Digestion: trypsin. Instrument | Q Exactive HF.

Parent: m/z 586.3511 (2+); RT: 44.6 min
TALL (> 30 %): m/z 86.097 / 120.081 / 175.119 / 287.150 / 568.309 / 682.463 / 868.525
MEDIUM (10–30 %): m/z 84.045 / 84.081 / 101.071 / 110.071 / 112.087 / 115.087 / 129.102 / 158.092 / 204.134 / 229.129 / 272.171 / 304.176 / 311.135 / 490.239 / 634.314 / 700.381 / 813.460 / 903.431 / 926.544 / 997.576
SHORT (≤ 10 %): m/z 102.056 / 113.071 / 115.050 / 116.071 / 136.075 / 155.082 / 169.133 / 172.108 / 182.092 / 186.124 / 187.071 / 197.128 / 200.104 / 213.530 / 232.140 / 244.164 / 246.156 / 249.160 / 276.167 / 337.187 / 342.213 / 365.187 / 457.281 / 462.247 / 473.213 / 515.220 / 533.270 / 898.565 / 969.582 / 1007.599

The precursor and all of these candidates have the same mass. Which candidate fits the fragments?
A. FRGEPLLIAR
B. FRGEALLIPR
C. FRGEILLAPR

Candidate A. Looking at matched b and y ions, we get 10 for A, 7 for B and 7 for C.

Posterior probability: 99%
Matched peaks:
y1+	175.119
y2+	246.156
y6+	682.463
y8+	868.525
b2+	304.176
b4+	490.239
b6+	700.381
b7+	813.460
b8+	926.544
b9+	997.576
y1-NH3+	158.092
y2-NH3+	229.129
y3-NH3+	342.213
y9-NH3+	1007.599
b2-NH3+	287.150
b4-NH3+	473.213
a4+	462.247
a9+	969.582
internal GE	187.071
imm E-H2O	84.045
imm L/I	86.097
imm E	102.056
imm R-NH3	112.087
imm F	120.081